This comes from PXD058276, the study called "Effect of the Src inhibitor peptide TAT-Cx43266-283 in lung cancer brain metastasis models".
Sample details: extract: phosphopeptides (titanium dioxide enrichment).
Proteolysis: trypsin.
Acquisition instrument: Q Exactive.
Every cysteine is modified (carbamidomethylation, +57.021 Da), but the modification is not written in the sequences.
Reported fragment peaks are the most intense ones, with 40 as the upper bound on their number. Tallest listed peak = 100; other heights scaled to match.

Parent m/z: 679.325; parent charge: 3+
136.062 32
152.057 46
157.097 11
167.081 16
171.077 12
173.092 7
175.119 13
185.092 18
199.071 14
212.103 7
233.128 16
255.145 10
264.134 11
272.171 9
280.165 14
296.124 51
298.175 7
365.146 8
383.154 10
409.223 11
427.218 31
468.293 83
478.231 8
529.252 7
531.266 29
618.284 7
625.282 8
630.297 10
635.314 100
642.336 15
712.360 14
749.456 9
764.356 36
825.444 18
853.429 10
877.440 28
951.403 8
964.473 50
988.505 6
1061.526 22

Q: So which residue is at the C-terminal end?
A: Arginine, R.

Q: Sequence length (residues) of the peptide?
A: It contains 17 residues.

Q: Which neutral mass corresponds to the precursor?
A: From (m/z − 1.00728) × 3 we get 2034.953 Da.

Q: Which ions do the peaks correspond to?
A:
m/z 175.119: y1 +R
m/z 272.171: y2 +P
m/z 468.293: y4 +PV
m/z 712.360: y6 +ED
m/z 825.444: y7 +L
m/z 988.505: y8 +Y
m/z 951.403: b8
m/z 255.145: y2-NH3
m/z 167.081: b2-H3PO4
m/z 264.134: b3-H3PO4
m/z 529.252: b5-H3PO4
m/z 642.336: b6-H3PO4
m/z 853.429: b8-H3PO4
m/z 427.218: b8-H3PO4^2+

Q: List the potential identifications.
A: S(ph)PPQHIPNPYLEDPVPR
P(correct): 0.99

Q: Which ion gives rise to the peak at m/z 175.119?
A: The peak at m/z 175.119 is y1: the last residue (R), charge 1+.

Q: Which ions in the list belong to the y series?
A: y1, y2, y4, y6, y7 and y8.

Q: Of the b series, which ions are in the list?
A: b8.